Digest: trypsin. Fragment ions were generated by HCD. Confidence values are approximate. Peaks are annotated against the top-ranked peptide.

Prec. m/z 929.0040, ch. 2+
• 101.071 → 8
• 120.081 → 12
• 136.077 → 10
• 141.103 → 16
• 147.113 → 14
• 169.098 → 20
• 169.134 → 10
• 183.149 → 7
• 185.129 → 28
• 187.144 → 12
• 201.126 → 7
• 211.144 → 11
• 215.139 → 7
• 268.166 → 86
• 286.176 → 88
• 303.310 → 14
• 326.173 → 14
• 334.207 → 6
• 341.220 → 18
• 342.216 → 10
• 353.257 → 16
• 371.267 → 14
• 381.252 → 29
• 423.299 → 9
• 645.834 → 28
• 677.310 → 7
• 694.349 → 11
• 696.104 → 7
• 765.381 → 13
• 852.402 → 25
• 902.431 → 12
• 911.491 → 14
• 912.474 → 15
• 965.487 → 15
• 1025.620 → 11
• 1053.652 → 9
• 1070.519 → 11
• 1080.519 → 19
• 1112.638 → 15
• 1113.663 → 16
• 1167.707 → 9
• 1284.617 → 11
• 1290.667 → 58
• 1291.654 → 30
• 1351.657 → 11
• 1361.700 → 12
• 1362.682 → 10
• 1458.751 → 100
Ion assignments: 147.113 is y1+ +K, 694.349 is y5+, 765.381 is y6+ +A, 852.402 is y7+ +S, 965.487 is y8+ +L, 1080.519 is y9+ +D, 1290.667 is y11+ +PL, 645.834 is y11++, 1361.700 is y12+ +A, 1458.751 is y13+ +P, 185.129 is b2+ +LA, 286.176 is b3+ +T, 677.310 is y5-NH3+, 268.166 is b3-H2O+, 381.252 is b4-H2O+, 141.103 is internal-PA-CO, 169.098 is internal-PA, 183.149 is internal-LP-CO, 187.144 is internal-TL-CO, 201.126 is internal-LS, 211.144 is internal-LP, 215.139 is internal-TL, 326.173 is internal-PLD
Matches:
  LATLPAPLDLSAW(kyn)DIEK	probable
PTMs: oxidation to kynurenine on W13
Elemental formula: C85H137N19O27
Theoretical neutral mass: 1855.9931 Da
Intensity explained: 67%
Bond coverage: 11 of 16
Neutral mass: 1855.993 Da
Order taken from the database: L1-A2, P7-L8, W13-E16